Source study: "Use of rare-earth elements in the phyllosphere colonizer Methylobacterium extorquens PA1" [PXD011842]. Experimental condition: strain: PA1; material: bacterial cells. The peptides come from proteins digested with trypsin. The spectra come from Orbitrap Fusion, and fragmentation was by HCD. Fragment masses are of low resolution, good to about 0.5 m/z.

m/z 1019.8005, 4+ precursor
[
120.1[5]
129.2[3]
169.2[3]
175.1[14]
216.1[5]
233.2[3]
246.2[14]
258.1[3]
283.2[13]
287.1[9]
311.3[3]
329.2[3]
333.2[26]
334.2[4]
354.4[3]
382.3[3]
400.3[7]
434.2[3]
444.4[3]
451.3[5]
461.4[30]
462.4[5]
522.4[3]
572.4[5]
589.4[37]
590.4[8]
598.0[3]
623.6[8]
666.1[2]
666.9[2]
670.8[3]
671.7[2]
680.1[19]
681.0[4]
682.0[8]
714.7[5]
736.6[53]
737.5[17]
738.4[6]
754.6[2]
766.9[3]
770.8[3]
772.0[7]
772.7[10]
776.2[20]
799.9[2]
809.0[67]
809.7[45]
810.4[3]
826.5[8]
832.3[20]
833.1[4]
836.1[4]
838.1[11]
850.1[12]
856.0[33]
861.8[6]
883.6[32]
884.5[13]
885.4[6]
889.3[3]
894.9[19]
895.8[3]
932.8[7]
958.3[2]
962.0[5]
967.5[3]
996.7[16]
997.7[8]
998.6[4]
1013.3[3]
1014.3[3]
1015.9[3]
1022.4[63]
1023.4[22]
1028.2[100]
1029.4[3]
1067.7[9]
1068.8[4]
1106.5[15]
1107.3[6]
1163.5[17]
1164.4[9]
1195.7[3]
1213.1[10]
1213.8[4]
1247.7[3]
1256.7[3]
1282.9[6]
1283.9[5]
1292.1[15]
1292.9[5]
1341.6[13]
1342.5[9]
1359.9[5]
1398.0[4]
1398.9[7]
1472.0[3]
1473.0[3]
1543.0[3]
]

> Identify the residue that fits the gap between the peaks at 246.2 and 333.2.
Gap of 87.0 observed, consistent with residue mass 87.0 for serine (S).

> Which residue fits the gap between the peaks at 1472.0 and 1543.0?
The gap equals 71.0 and corresponds to alanine (A), which has a residue mass of 71.0.

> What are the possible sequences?
FLTGERPEPAFLIAKPFQPANVSAVISQALFFQQSAR, firm

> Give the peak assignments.
175.1 y1, 233.2 a2, 246.2 y2, 333.2 y3, 444.4 y4-NH3, 461.4 y4, 462.4 y4 13C, 589.4 y5, 590.4 y5 13C, 680.1 b12++, 736.6 y6, 737.5 y6 13C, 776.2 b21+++, 809.0 b22+++, 838.1 b23+++, 883.6 y7, 884.5 y7 13C, 894.9 b25+++, 996.7 y8, 997.7 y8 13C, 1022.4 b18++, 1067.7 y9, 1068.8 y9 13C, 1106.5 b20++, 1163.5 b21++ or b32+++, 1195.7 y10, 1213.1 b22++, 1292.1 b24++, 1341.6 b25++, 1359.9 y25++, 1398.0 b26++, 1472.0 b13, 1473.0 b13 13C, 1543.0 b14